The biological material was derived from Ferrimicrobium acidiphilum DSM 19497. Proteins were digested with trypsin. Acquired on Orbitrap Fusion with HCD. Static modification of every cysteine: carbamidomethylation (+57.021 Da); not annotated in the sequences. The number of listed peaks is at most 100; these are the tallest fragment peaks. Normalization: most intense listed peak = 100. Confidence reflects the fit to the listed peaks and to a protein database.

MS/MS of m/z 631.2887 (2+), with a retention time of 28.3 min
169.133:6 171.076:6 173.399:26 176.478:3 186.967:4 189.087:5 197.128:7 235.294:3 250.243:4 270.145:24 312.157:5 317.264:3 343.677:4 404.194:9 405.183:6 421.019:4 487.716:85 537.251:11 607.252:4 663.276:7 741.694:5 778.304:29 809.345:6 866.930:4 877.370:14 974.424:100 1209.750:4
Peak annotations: 404.194: y3+ | 663.276: y6+ | 778.304: y7+ | 877.370: y8+ | 974.424: y9+ | 487.716: y9++ | 537.251: y10++ | 189.087: b2+ | 171.076: b2-H2O+ | 270.145: b3-H2O+ | 169.133: internal VP-CO | 197.128: internal VP | 312.157: internal PVD
Peptide: STVPVDGSDTHF
Est. probability: 0.99
PTMs: none; Molecular formula: C54H80N14O21; Calculated monoisotopic mass: 1260.5622 Da; Precursor error: +0.5 ppm; Bond coverage: 6 of 11; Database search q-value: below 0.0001; Protein match: DNA polymerase III subunit beta (dnaN, A0A0D8FT37); Position in protein: 52-63; Organism: Ferrimicrobium acidiphilum; Measured neutral mass: 1260.563 Da; Termini: one end was not made by the enzyme